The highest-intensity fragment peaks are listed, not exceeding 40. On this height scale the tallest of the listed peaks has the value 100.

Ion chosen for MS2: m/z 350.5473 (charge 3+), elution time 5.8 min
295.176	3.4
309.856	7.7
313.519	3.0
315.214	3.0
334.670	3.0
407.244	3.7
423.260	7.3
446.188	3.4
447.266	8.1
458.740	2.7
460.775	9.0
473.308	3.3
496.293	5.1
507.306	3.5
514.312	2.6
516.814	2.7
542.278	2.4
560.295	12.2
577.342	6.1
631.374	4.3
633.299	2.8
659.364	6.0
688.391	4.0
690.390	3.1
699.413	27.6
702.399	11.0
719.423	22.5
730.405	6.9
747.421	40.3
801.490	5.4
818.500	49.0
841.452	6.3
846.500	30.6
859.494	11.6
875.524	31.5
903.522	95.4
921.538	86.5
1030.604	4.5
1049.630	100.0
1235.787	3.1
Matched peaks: 473.308 = y5 | 315.214 = y6++ +R | 447.266 = y8++ +TY | 577.342 = b4 | 747.421 = b6 +VA | 846.500 = b7 +V | 903.522 = b8 +G | 875.524 = y8-H2O | 560.295 = b4-NH3 | 659.364 = b5-NH3 | 730.405 = b6-NH3 | 818.500 = a7 | 1049.630 = precursor
Best candidate: RTYRVAVGK
How sure: secure
Mods: none; Formula: C46H80N16O12; Matched intensity: 61%; Bonds covered: 6 of 8; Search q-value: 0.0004; From protein: Chymotrypsin-C (CTRC, Q99895); Protein positions: 80-88; Organism: Homo sapiens; Observed mass: 1048.620 Da

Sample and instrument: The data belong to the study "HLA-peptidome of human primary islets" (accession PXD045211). Organism of origin: Homo sapiens. Sample conditions: material: pancreatic islets; clinical group: non-diabetic donor; treatment: none (untreated); extract: HLA class I-bound peptides (W6/32 immunoprecipitation). Protease treatment was omitted before the peptides were measured. Spectrometer: timsTOF SCP.